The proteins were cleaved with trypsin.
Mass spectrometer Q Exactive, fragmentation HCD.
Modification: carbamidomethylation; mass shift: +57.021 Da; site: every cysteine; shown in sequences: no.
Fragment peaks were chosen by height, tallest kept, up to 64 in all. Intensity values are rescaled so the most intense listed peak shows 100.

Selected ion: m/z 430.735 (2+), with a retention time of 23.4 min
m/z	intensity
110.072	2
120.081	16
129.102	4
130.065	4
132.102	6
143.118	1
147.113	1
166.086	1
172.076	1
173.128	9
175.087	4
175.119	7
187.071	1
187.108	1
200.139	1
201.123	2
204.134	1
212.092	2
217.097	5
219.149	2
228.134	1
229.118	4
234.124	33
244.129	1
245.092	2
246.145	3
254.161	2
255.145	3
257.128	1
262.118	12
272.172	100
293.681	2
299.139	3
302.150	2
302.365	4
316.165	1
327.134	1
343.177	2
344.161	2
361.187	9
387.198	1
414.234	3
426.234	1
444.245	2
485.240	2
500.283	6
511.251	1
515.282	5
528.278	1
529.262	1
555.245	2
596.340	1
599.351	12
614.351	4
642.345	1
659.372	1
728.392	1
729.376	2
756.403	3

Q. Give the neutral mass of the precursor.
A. Mass (neutral) 859.455 Da, computed as (m/z − 1.00728) × 2.

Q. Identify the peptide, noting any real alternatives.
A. NFVIDPR (confidence 99%)

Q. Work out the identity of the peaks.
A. y2 = 272.172, a2 = 234.124, imm(F) = 120.081, b2 = 262.118, y5 = 599.351, b3 = 361.187, y1 = 175.119, y4 = 500.283, internal-ID = 229.118, y2-NH3 = 255.145, internal-ID-CO = 201.123, b2-NH3 = 245.092, b3-H2O = 343.177, b3-NH3 = 344.161, y2-H2O = 254.161, y3 = 387.198

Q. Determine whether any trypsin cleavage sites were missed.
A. Missed sites: 0.

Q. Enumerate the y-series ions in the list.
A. y1, y2, y3, y4 and y5.

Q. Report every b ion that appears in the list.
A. b2 and b3.